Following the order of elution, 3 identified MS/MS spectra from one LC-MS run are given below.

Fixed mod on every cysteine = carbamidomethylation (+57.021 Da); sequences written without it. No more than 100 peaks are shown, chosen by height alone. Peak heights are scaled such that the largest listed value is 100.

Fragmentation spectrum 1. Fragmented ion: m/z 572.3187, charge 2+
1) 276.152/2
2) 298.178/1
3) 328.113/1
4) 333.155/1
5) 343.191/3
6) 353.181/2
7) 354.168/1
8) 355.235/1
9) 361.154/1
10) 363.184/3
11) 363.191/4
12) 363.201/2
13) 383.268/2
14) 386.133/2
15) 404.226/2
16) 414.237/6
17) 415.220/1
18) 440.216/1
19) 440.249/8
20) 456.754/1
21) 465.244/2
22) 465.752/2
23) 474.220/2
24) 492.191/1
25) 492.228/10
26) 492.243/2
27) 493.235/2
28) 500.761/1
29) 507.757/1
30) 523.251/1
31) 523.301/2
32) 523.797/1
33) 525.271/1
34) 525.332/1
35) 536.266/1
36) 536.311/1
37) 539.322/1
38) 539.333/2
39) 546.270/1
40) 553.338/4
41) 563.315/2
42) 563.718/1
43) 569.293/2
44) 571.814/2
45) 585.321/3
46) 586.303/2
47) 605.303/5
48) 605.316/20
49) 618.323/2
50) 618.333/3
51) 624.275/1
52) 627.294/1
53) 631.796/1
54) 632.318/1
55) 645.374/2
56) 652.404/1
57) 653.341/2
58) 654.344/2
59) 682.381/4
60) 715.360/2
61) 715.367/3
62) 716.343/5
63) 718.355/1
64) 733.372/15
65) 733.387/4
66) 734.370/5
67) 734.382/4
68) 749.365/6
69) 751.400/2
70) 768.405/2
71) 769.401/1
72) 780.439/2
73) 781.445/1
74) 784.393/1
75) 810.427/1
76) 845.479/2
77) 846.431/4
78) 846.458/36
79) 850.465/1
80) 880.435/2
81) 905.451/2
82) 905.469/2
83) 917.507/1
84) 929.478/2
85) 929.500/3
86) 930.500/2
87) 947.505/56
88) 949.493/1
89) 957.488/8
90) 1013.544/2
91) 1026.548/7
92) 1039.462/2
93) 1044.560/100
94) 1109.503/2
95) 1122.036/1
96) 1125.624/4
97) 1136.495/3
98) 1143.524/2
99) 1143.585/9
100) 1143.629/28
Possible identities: {"VPTLQIESEK": 0.99}
Marked peaks: 1044.560 y9, 947.505 y8, 846.458 y7, 1143.629 p, 605.316 y5, 733.372 y6, 492.228 y4, 440.249 PTLQ internal, 1026.548 y9-H2O, 734.370 y6 isotope, 716.343 y6-NH3, 553.338 PTLQI internal, 682.381 PTLQIE internal, 363.184 y3, 929.500 y8-H2O, 930.500 y8-H2O isotope, 465.752 y8-NH3++, 276.152 y2, 715.360 y6-H2O, 474.220 y4-H2O, 563.315 p-H2O++, 493.235 y4 isotope, 465.244 y8-H2O++, 850.465 b8-H2O, 415.220 y7-NH3++, 652.404 b6, 539.322 b5, 355.235 LQI internal, 298.178 b3

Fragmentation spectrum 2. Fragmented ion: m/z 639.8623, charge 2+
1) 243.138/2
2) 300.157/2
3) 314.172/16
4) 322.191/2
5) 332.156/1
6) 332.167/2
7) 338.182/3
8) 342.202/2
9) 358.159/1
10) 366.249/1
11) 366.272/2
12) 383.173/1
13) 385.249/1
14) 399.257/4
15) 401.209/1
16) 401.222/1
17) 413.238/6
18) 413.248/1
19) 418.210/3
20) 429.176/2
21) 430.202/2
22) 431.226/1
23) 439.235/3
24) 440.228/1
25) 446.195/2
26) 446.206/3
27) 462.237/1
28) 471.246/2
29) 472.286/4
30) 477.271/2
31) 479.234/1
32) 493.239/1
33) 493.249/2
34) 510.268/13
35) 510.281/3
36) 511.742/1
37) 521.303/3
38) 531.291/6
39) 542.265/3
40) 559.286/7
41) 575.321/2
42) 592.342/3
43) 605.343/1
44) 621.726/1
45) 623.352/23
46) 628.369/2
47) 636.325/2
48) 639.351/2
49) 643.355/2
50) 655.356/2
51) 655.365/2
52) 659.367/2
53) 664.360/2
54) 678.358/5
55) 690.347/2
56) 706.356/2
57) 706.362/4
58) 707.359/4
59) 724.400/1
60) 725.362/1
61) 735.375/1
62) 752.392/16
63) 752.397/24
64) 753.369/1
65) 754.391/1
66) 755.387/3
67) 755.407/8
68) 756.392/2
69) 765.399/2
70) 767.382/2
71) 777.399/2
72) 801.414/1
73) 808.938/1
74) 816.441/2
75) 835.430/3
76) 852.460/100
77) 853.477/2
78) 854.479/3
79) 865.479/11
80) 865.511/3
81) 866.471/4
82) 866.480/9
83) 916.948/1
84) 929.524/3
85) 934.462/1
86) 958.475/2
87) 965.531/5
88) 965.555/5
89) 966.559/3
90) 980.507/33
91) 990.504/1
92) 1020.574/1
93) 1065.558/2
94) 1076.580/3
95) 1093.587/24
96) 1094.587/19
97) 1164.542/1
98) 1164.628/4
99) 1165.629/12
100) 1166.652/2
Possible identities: {"LALDLEIATYR as its M+1 isotope": 0.90}
Marked peaks: 980.507 y8, 1093.587 y9, 623.352 y5, 1094.587 y9 isotope, 752.392 y6, 314.172 EIA internal, 510.268 y4, 1165.629 y10 isotope, 865.479 y7, 866.480 y7 isotope, 413.238 b4, 1164.628 y10, 439.235 y3, 338.182 y2, 342.202 LDL internal, 471.246 LDLE internal, 300.157 ALD internal, 655.365 b6, 493.239 y4-NH3, 735.375 y6-NH3, 605.343 y5-H2O, 358.159 DLE internal

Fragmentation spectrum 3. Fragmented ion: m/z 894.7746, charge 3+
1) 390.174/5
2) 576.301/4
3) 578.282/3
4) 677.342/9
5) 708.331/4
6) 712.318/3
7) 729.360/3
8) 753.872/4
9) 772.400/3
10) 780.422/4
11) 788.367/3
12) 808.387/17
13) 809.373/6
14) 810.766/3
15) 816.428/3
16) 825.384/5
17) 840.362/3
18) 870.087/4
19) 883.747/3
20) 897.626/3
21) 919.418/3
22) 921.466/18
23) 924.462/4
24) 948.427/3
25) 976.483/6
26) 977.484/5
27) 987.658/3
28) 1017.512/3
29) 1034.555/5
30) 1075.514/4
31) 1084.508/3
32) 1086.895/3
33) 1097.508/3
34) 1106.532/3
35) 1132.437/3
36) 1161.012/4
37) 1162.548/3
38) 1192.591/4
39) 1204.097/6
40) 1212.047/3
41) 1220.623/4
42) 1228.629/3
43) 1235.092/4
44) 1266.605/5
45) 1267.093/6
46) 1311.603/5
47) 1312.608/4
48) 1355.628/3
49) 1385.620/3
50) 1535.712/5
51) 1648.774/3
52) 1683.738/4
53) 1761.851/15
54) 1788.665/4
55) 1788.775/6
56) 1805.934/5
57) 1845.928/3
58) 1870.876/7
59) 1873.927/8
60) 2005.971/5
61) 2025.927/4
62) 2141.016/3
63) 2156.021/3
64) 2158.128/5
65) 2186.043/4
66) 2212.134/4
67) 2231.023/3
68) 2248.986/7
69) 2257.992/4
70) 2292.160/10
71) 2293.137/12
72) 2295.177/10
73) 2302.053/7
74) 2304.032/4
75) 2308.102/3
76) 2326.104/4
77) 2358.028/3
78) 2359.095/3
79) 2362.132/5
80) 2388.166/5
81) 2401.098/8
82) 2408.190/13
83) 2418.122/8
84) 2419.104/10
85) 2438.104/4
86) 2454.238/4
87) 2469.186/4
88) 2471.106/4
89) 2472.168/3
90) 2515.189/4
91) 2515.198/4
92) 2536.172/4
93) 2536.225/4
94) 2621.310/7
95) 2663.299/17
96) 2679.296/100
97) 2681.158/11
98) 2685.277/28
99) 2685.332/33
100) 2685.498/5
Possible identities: {"FQNPELGKAAEEGYNLIMTSDNLK": 0.90}
Marked peaks: 921.466 y8, 808.387 y7, 1761.851 b16, 677.342 y6, 1204.097 y22++, 1034.555 y9, 2005.971 b18, 390.174 b3, 2536.225 b23, 576.301 y5, 1648.774 b15, 729.360 b6, 1212.047 b22++, 1017.512 y9-NH3, 1097.508 b20++, 712.318 b6-NH3

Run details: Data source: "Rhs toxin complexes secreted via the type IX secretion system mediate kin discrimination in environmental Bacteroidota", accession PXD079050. The sample was taken from Chryseobacterium nematophagum. Experimental condition: material: culture supernatant (secreted proteins); time: overnight culture; extract: TCA precipitation. The proteins underwent trypsin digestion. The peptides were measured on timsTOF HT.